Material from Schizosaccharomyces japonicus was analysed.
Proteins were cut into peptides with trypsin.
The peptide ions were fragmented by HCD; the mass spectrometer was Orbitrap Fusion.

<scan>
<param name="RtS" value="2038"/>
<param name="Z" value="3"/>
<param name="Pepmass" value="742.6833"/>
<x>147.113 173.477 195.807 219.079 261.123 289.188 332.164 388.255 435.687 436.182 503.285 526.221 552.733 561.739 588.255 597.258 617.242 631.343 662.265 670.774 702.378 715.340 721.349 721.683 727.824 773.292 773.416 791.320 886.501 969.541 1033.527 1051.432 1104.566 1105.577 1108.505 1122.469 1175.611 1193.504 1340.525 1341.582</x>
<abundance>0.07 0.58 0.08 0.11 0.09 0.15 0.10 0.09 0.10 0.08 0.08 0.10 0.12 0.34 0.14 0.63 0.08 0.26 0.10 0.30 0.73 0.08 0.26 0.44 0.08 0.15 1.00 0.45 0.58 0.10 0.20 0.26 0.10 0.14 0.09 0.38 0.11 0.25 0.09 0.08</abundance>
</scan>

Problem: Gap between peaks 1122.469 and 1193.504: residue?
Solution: Taking the difference yields 71.035, in agreement with alanine (A), residue mass 71.037.

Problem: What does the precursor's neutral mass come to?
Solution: Multiplying (m/z − 1.00728) by 3 gives a neutral mass of 2225.028 Da.

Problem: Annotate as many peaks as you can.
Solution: y1 147.113, y3 289.188, y4 388.255, y5 503.285, y6 631.343, y7 702.378, y8 773.416, y9 886.501, y10 1033.527, y11 1104.566, y12 1175.611, b7 791.320, b9 1051.432, b9^2+ 526.221, b10 1122.469, b10^2+ 561.739, b11 1193.504, b11^2+ 597.258, b12^2+ 670.774, y10-CH4SO 969.541, b8-H2O^2+ 435.687, b10-H2O^2+ 552.733, b11-H2O^2+ 588.255, b12-NH3^2+ 662.265, precursor-CH4SO^3+ 721.349, int(AM[Oxidation]) 219.079, int(PY) 261.123, int(AM[Oxidation]L) 332.164, precursor-CH4SO^3+ iso1 721.683

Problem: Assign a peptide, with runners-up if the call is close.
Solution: TDRDESSPYAAM[Oxidation]LAAQDVAAK
ID confidence: 99%

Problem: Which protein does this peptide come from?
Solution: 40S ribosomal protein S14 (rps14a, B6JY89), residues 52 to 72 (other genes whose proteins hold it: 1).